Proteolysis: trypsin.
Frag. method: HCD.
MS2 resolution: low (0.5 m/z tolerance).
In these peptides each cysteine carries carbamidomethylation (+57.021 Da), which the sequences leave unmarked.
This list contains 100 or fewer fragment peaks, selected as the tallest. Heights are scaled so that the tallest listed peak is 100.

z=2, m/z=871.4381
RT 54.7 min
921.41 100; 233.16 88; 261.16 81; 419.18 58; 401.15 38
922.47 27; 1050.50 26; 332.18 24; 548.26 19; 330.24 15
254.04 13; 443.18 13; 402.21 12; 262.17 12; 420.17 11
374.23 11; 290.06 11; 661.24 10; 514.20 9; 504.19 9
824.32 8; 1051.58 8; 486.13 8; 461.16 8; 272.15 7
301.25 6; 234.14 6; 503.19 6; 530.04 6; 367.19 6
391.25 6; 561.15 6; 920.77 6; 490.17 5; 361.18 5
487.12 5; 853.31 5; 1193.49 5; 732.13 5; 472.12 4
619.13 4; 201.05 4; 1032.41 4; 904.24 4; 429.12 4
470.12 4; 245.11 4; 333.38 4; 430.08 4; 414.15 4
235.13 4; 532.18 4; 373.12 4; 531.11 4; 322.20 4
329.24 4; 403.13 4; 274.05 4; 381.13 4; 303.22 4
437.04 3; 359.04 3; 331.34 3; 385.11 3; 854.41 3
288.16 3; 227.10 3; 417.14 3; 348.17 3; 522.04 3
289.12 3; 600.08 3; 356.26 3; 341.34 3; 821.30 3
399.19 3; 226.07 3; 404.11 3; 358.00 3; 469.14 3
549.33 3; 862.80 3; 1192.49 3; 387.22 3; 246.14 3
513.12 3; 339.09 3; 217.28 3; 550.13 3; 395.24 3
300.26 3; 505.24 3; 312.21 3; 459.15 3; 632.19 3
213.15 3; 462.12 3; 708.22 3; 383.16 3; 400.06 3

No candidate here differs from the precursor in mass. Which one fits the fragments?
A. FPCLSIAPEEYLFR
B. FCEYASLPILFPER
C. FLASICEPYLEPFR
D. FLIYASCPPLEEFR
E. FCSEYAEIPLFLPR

Option: C; peptide: FLASICEPYLEPFR. The b and y ion matches total 3 for A, 5 for B, 12 for C, 3 for D and 4 for E.

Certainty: firm
Identified fragments:
mz,ion
233.16,a2
261.16,b2
322.20,y2
332.18,b3
391.25,a4
401.15,b4-18 or y3-18
419.18,y3 or b4
504.19,a5
514.20,b5-18
532.18,b5
548.26,y4
549.33,y4 13C
661.24,y5
821.30,b7
824.32,y6
921.41,y7
922.47,y7 13C
1050.50,y8
1051.58,y8 13C
1192.49,y9-18
1193.49,y9-17